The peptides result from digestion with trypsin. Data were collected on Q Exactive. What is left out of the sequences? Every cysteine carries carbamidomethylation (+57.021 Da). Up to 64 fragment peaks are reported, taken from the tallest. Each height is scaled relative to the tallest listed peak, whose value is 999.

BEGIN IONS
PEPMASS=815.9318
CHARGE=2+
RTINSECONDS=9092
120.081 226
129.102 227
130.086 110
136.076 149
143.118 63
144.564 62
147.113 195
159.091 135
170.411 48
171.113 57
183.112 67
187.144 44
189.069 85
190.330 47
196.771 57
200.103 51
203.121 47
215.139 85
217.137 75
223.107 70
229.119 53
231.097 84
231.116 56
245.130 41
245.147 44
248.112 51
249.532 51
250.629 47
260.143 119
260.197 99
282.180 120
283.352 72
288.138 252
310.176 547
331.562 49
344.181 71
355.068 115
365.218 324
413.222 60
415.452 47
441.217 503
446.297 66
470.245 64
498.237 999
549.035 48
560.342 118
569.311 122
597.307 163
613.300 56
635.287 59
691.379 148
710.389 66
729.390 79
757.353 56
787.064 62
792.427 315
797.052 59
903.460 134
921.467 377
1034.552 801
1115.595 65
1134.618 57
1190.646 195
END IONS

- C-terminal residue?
  It is lysine (K).

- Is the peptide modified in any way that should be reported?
  Yes, this peptide carries cyclisation to pyroglutamate on the N-terminus.

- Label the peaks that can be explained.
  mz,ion
147.113,y(1)+
260.197,y(2)+
446.297,y(4)+
560.342,y(5)+
691.379,y(6)+
792.427,y(7)+
921.467,y(8)+
1034.552,y(9)+
1190.646,y(11)+
310.176,b(3)+
441.217,b(4)+
498.237,b(5)+
597.307,b(6)+
710.389,b(7)+
129.102,y(1)-H2O+
130.086,y(1)-NH3+
903.460,y(8)-H2O+
183.112,a(2)+
282.180,a(3)+
413.222,a(4)+
470.245,a(5)+
569.311,a(6)+
189.069,internal MG
203.121,internal VM-CO
231.097,internal ET
231.116,internal VM
288.138,internal VMG
344.181,internal LET

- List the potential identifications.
  #1 (-17.03)-QVVMGVLETMNSVIK 99%

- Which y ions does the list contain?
  y1, y2, y4, y5, y6, y7, y8, y9 and y11.

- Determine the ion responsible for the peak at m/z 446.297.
  m/z 446.297 is identified as y(4)+, representing the last 4 residues (SVIK), charge 1+.

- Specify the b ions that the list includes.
  b3, b4, b5, b6 and b7.

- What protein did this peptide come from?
  Importin 4 (A0A8C4E1N5), residues 786 to 800; number of other genes with the same peptide: 5.